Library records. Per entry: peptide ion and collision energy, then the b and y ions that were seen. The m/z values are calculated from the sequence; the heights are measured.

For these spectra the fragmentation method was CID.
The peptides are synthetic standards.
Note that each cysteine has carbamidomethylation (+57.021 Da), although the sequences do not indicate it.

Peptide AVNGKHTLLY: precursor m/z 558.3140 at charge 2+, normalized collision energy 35
171.113	4	b2
182.081	19	y1
285.156	3	b3
295.165	17	y2
304.169	1	b6^2+
342.177	1	b4
354.693	1	b7^2+
387.729	1	y6^2+
408.249	3	y3
411.235	12	b8^2+
467.777	100	b9^2+
470.272	1	b5
473.261	34	y8^2+
509.297	1	y4
522.795	13	y9^2+
607.331	1	b6
646.356	2	y5
708.379	6	b7
774.451	1	y6
821.463	22	b8
831.472	5	y7
934.547	6	b9
945.515	11	y8
1044.584	1	y9

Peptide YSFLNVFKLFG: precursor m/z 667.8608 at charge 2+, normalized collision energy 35
223.108	23	y2
251.103	3	b2
306.181	1	y5^2+
336.192	9	y3
398.171	38	b3
464.287	22	y4
469.279	1	y8^2+
500.269	3	b8^2+
511.255	10	b4
542.813	25	y9^2+
556.811	28	b9^2+
586.329	1	y10^2+
611.355	70	y5
625.298	12	b5
630.345	44	b10^2+
710.424	20	y6
724.366	26	b6
824.466	50	y7
871.435	15	b7
937.551	19	y8
999.530	25	b8
1084.619	12	y9
1112.614	100	b9
1171.651	1	y10
1259.682	1	b10

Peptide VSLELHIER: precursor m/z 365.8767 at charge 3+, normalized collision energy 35
175.119	1	y1
187.108	10	b2
209.126	1	y3^2+
277.656	1	y4^2+
300.192	1	b3
304.162	1	y2
334.198	9	y5^2+
340.192	1	b6^2+
398.719	6	y6^2+
417.246	2	y3
429.234	1	b4
455.261	100	y7^2+
461.256	1	b8^2+
498.777	70	y8^2+
542.318	1	b5
554.305	1	y4
667.389	2	y5
679.377	1	b6
796.431	1	y6
909.515	1	y7

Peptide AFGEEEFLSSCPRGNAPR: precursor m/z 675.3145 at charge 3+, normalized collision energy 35
219.113	3	b2
229.130	1	y4^2+
272.172	1	y2
276.134	2	b3
343.209	1	y3
384.217	5	y7^2+
405.177	3	b4
457.252	1	y4
464.233	16	y8^2+
507.749	14	y9^2+
514.273	1	y5
534.219	3	b5
551.265	35	y10^2+
607.807	20	y11^2+
663.262	12	b6
670.374	1	y6
681.341	7	y12^2+
745.862	27	y13^2+
755.835	1	b13^2+
767.427	1	y7
784.346	1	b14^2+
810.330	43	b7
810.383	43	y14^2+
874.905	8	y15^2+
903.415	100	y16^2+
923.415	6	b8
925.412	1	b17^2+
927.458	1	y8
1010.447	2	b9
1014.490	1	y9
1097.479	2	b10
1101.522	1	y10
1214.606	1	y11
1257.509	1	b11

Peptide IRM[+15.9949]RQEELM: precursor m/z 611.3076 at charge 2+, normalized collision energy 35
263.142	12	y2
270.192	11	b2
287.168	6	b4^2+
351.197	10	b5^2+
392.185	11	y3
415.719	63	b6^2+
417.228	5	b3
480.240	90	b7^2+
521.228	7	y4
536.782	100	b8^2+
554.766	17	y8^2+
573.329	18	b4
649.286	5	y5
701.388	5	b5
805.387	10	y6
830.430	4	b6
952.423	16	y7
959.473	1	b7
1072.557	3	b8

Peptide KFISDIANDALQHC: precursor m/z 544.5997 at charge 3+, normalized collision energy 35
179.048	14	y1
195.131	1	b3^2+
222.587	1	y3^2+
276.171	2	b2
279.129	12	y4^2+
296.160	1	b5^2+
314.647	9	y5^2+
316.107	36	y2
352.703	4	b6^2+
372.161	11	y6^2+
388.221	22	b7^2+
389.255	16	b3
429.182	48	y7^2+
444.166	78	y3
445.243	33	b8^2+
464.701	17	y8^2+
476.287	3	b4
502.756	54	b9^2+
521.243	6	y9^2+
538.275	2	b10^2+
557.250	100	y4
578.756	3	y10^2+
591.314	13	b5
594.817	63	b11^2+
622.272	7	y11^2+
628.287	40	y5
658.846	23	b12^2+
704.398	39	b6
727.375	68	b13^2+
743.314	26	y6
752.348	6	y13^2+
775.435	35	b7
857.357	20	y7
889.478	7	b8
928.394	4	y8
1004.505	8	b9
1041.478	1	y9
1075.542	16	b10
1188.626	1	b11
1243.537	1	y11
1316.684	1	b12

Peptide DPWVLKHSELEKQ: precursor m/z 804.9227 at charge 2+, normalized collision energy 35
275.171	2	y2
367.190	1	y6^2+
370.211	1	b6^2+
399.166	4	b3
404.214	1	y3
482.256	1	b8^2+
498.235	4	b4
517.298	2	y4
546.777	1	b9^2+
556.309	1	y9^2+
603.319	1	b10^2+
605.843	1	y10^2+
611.319	7	b5
646.341	1	y5
667.841	7	b11^2+
698.883	8	y11^2+
731.888	28	b12^2+
733.373	9	y6
739.414	5	b6
747.409	100	y12^2+
870.432	10	y7
876.473	1	b7
963.505	1	b8
998.527	5	y8
1092.547	3	b9
1111.611	5	y9
1205.631	3	b10
1210.679	3	y10
1334.674	4	b11
1396.758	1	y11
1462.769	1	b12